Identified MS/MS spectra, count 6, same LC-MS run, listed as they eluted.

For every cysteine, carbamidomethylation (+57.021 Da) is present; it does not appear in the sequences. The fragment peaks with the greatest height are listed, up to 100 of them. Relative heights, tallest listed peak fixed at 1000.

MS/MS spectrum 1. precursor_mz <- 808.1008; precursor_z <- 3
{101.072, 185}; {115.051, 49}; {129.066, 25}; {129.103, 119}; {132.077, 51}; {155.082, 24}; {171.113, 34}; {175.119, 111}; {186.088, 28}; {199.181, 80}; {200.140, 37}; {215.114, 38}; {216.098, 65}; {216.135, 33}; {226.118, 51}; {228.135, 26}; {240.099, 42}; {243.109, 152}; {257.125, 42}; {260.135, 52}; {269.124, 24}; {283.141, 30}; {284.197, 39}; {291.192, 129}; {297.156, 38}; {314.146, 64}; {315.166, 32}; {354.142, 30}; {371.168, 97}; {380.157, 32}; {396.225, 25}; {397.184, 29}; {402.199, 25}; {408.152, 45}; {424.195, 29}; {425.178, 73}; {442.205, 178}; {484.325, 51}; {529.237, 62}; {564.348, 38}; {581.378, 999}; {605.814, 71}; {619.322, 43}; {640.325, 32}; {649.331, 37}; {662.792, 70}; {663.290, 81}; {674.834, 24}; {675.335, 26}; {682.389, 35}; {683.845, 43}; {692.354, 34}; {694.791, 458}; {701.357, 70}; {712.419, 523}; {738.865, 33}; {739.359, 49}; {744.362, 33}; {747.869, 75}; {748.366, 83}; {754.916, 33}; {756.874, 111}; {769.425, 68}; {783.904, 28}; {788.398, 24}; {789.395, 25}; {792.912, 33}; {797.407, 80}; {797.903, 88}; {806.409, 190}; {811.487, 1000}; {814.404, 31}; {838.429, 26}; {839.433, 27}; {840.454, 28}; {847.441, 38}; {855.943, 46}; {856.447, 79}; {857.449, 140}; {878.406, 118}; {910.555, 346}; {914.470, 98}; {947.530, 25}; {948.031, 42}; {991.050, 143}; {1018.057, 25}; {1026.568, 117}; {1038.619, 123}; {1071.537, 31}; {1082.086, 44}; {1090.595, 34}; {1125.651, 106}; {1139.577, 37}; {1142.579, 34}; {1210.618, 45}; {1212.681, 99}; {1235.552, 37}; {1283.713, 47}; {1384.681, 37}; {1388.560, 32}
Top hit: GGQQASSKLGPQASSQVVMPPLVR
Match confidence: secure
Monoisotopic mass: 2421.2798 Da
Intensity explained: 77%
Cleavages seen: 18 of 23
From protein: Transcriptional repressor p66-alpha (GATAD2A, Q86YP4)
Annotated peaks: 101.072 (imm Q), 115.051 (b2), 155.082 (int(GP)), 171.113 (int(LG)), 175.119 (y1), 186.088 (int(GQ)), 200.140 (int(QV-CO)), 215.114 (a3), 216.098 (int(SQ)), 216.135 (int(SK)), 226.118 (int(PQ)), 228.135 (int(QV)), 243.109 (b3), 257.125 (int(QQ)), 283.141 (int(GPQ)), 291.192 (y5++), 297.156 (int(PQA)), 314.146 (int(GQQ)), 315.166 (int(SQV)), 354.142 (b4-NH3), 371.168 (b4), 396.225 (int(LGPQ)), 402.199 (int(SSQV)), 424.195 (b5-H2O), 425.178 (b5-NH3), 442.205 (b5), 484.325 (y4), 529.237 (b6), 564.348 (y5-NH3), 581.378 (y5), 605.814 (b13++), 640.325 (b14-H2O++), 649.331 (b14++), 683.845 (b15-H2O++), 712.419 (y6), 744.362 (b8), 747.869 (b16-H2O++), 748.366 (b16-NH3++), 754.916 (y14++), 756.874 (b16++), 797.407 (b17-H2O++), 797.903 (b17-NH3++), 806.409 (b17++), 811.487 (y7), 839.433 (b9-H2O), 855.943 (b18++), 856.447 (b18++ 13C), 857.449 (b9), 910.555 (y8), 914.470 (b10), 947.530 (y18++), 948.031 (y18++ 13C), 991.050 (y19++), 1018.057 (y20-NH3++), 1026.568 (y20++), 1038.619 (y9), 1082.086 (y21-NH3++), 1090.595 (y21++), 1125.651 (y10), 1139.577 (b12), 1210.618 (b13), 1212.681 (y11), 1283.713 (y12), 1384.681 (b15)

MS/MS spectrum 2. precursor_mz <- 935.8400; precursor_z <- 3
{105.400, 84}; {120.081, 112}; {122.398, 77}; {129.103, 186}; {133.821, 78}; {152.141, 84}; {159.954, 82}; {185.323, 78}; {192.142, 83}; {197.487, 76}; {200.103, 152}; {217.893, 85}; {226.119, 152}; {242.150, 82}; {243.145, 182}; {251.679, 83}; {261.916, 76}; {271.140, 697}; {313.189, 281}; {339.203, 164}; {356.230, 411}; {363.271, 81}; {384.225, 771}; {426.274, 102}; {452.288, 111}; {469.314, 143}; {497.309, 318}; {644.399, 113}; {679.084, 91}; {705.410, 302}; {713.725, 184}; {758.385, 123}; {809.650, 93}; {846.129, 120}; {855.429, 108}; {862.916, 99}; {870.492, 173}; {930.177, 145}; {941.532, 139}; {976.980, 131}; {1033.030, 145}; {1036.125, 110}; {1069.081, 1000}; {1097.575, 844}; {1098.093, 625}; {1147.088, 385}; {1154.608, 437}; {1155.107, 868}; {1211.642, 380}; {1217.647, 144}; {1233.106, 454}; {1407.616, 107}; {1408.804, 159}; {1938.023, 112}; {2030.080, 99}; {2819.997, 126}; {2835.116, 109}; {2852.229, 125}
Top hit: AAGALLN(+0.98)GPPQFSTAPEIKAPEPLSSLK
Match confidence: probable
Monoisotopic mass: 2804.4960 Da
Intensity explained: 49%
Cleavages seen: 9 of 27
From protein: CCR4-NOT transcription complex subunit 3 (CNOT3, O75175)
Annotated peaks: 120.081 (imm F), 129.103 (y1-H2O), 200.103 (b3), 226.119 (int(PQ)), 242.150 (int(GAL)), 243.145 (a4), 271.140 (b4), 313.189 (int(AGAL)), 356.230 (a5), 384.225 (b5), 469.314 (a6), 497.309 (b6), 644.399 (y6), 870.492 (y8), 941.532 (y9), 1069.081 (y20++), 1155.107 (y22++), 1211.642 (y23++), 1408.804 (y13)

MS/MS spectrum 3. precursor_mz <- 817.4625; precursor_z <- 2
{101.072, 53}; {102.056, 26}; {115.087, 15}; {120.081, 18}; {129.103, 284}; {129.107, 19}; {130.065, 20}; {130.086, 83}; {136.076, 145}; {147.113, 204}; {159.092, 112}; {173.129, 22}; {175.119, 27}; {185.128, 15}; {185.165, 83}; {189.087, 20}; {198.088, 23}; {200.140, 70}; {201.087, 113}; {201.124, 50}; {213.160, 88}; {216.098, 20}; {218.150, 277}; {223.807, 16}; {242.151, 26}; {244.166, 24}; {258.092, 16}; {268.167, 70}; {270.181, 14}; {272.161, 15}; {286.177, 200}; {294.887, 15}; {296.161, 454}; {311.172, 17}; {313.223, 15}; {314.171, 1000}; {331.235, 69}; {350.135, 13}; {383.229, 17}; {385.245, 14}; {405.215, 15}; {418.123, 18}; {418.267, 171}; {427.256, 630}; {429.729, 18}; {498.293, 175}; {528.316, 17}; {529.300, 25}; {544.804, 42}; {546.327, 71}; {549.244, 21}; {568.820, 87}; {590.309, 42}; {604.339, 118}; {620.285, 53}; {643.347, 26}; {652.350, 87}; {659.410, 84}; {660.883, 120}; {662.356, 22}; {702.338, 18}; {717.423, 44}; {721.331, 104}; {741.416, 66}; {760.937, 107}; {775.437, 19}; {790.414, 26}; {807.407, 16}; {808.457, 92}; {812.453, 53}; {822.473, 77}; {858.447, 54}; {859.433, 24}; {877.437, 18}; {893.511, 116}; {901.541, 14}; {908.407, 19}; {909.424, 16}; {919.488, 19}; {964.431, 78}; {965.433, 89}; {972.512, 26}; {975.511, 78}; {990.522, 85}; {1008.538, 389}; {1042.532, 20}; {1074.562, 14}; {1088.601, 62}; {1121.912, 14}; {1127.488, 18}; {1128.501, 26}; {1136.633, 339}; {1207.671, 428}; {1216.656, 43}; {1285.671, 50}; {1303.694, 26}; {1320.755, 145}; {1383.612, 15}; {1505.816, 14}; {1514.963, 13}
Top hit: (+42.01)-ASLLAKDAYLQSLAK
Match confidence: secure
Monoisotopic mass: 1632.9087 Da
Intensity explained: 83%
Cleavages seen: 14 of 14
From protein: Surfeit locus protein 6 (SURF6, O75683)
Annotated peaks: 101.072 (imm Q), 129.103 (y1-H2O), 130.086 (y1-NH3), 136.076 (imm Y), 147.113 (y1), 185.128 (int(LA)), 198.088 (int(QS-H2O)), 200.140 (y2-H2O), 201.087 (b2), 201.124 (y2-NH3), 216.098 (int(QS)), 218.150 (y2), 242.151 (int(LQ)), 272.161 (int(SLA)), 286.177 (a3), 296.161 (b3-H2O), 313.223 (y3-H2O), 314.171 (b3), 331.235 (y3), 350.135 (int(DAY)), 385.245 (int(SLLA)), 405.215 (int(YLQ)), 418.267 (y4), 427.256 (b4), 498.293 (b5), 528.316 (y5-H2O), 529.300 (y5-NH3), 544.804 (b10++), 546.327 (y5), 568.820 (y10++), 604.339 (y11++), 643.347 (b12-H2O++), 652.350 (b12++), 659.410 (y6), 660.883 (y12++), 717.423 (y13++), 741.416 (b7), 760.937 (y14++), 808.457 (parent-H2O++), 812.453 (b8), 822.473 (y7), 893.511 (y8), 975.511 (b9), 990.522 (y9-H2O), 1008.538 (y9), 1088.601 (b10), 1136.633 (y10), 1207.671 (y11), 1216.656 (b11), 1285.671 (b12-H2O), 1303.694 (b12), 1320.755 (y12)

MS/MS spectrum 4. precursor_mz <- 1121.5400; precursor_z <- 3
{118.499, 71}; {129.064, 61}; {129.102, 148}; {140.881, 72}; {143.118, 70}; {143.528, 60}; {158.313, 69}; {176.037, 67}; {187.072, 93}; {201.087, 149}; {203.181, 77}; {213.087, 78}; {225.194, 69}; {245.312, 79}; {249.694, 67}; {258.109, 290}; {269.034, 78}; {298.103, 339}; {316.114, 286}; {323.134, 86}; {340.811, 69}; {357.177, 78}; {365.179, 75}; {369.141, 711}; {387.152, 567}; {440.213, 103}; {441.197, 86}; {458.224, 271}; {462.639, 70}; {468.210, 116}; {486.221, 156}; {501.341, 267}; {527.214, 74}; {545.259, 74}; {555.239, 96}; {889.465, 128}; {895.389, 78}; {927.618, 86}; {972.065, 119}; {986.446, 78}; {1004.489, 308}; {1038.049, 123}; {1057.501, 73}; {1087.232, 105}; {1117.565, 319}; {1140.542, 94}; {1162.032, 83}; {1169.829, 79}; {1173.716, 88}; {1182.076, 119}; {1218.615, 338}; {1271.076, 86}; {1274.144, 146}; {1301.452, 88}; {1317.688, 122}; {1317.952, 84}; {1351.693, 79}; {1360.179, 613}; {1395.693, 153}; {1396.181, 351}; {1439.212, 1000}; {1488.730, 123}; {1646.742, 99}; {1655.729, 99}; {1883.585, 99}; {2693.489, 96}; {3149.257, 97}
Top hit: EGEAVSAGDALCEIETDKAVVTLDASDDGILAK
Match confidence: probable
Monoisotopic mass: 3361.6083 Da
Intensity explained: 65%
Cleavages seen: 14 of 32
From protein: Pyruvate dehydrogenase protein X component, mitochondrial (PDHX, O00330)
Annotated peaks: 129.102 (y1-H2O), 187.072 (b2), 201.087 (int(EA)), 258.109 (int(GEA)), 298.103 (b3-H2O), 316.114 (b3), 357.177 (int(GEAV)), 369.141 (b4-H2O), 387.152 (b4), 458.224 (a5), 468.210 (b5-H2O), 486.221 (b5), 501.341 (y5), 555.239 (b6-H2O), 889.465 (y9), 1004.489 (y10), 1117.565 (y11), 1182.076 (y22++), 1218.615 (y12), 1274.144 (y24++), 1317.688 (y13), 1360.179 (y26++), 1395.693 (y27++), 1439.212 (y28++), 1488.730 (y29++)

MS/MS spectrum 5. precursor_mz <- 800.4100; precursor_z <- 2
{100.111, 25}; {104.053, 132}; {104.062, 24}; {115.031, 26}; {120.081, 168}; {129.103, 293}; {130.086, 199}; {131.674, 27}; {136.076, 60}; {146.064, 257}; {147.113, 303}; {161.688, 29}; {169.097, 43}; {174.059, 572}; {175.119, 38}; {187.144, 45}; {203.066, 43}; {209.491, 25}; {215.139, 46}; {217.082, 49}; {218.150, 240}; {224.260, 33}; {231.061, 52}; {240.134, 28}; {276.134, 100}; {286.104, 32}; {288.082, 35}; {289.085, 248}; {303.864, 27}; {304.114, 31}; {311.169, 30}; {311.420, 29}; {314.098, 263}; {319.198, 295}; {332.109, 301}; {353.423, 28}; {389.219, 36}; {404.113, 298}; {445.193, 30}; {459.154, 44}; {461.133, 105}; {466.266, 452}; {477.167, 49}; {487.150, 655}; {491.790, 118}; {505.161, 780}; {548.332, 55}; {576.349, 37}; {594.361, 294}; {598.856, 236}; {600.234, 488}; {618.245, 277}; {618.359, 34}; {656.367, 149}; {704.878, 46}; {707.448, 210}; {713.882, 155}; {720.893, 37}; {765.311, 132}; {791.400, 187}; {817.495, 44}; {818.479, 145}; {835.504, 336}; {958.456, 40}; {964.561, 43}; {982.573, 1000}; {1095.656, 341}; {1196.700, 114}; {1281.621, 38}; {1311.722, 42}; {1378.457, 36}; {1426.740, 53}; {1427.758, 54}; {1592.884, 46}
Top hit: (+42.01)-MDDTLFQLKFTAK
Match confidence: secure
Monoisotopic mass: 1598.8014 Da
Intensity explained: 91%
Cleavages seen: 12 of 12
From protein: Charged multivesicular body protein 1a (CHMP1A, Q9HD42)
Annotated peaks: 104.053 (imm M), 120.081 (imm F), 129.103 (y1-H2O), 130.086 (y1-NH3), 146.064 (a1), 147.113 (y1), 174.059 (b1), 187.144 (int(TL-CO)), 203.066 (int(DD-CO)), 215.139 (int(TL)), 217.082 (int(DT)), 218.150 (y2), 231.061 (int(DD)), 276.134 (int(FQ)), 289.085 (b2), 314.098 (int(DDT-H2O)), 319.198 (y3), 332.109 (int(DDT)), 389.219 (int(LFQ)), 404.113 (b3), 445.193 (int(DDTL)), 466.266 (y4), 477.167 (a4), 487.150 (b4-H2O), 491.790 (y8++), 505.161 (b4), 548.332 (y9++), 576.349 (y5-H2O), 594.361 (y5), 598.856 (y10++), 600.234 (b5-H2O), 618.245 (b5), 656.367 (y11++), 704.878 (y12-H2O++), 707.448 (y6), 713.882 (y12++), 765.311 (b6), 791.400 (parent-H2O++), 817.495 (y7-H2O), 818.479 (y7-NH3), 835.504 (y7), 964.561 (y8-H2O), 982.573 (y8), 1095.656 (y9), 1196.700 (y10), 1281.621 (b10), 1311.722 (y11)

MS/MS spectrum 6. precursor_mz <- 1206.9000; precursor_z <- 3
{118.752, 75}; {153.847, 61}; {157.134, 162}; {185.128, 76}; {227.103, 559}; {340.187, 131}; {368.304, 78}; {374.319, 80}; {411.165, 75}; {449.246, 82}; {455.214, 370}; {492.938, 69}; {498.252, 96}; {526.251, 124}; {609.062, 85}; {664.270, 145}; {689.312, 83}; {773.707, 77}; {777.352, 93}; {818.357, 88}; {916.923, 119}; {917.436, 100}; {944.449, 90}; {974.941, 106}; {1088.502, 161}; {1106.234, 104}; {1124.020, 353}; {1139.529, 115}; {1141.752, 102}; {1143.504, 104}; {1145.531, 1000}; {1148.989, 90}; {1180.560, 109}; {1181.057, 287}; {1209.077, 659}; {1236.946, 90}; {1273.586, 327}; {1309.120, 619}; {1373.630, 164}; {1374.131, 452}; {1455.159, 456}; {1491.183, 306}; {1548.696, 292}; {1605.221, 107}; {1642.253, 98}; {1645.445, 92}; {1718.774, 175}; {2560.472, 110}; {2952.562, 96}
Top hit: AIPELDAYEAEGLALDDEDVEELTASQREAAER
Match confidence: probable
Monoisotopic mass: 3617.6857 Da
Intensity explained: 60%
Cleavages seen: 10 of 32
From protein: DNA replication licensing factor MCM2 (MCM2, P49736)
Annotated peaks: 157.134 (a2), 185.128 (b2), 340.187 (int(IPE)), 455.214 (int(PELD)), 526.251 (int(PELDA)), 689.312 (int(PELDAY)), 916.923 (y16++), 1088.502 (y19++), 1124.020 (y20++), 1145.531 (y31+++), 1180.560 (y21++), 1181.057 (y21++ 13C), 1209.077 (y22++), 1273.586 (y23++), 1309.120 (y24++), 1373.630 (y25++), 1374.131 (y25++ 13C), 1455.159 (y26++)

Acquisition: The biological material was derived from Homo sapiens. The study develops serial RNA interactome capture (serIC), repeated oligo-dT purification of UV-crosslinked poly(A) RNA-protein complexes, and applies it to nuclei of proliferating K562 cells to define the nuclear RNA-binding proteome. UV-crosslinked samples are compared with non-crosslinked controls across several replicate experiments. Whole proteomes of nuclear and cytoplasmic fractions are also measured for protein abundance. Experimental condition: strain: K562; material: cytoplasmic fraction; extract: total protein; method: nanoLC-MS/MS Q Exactive Plus, data-dependent. Digestion: trypsin. The spectra were recorded with HCD fragmentation.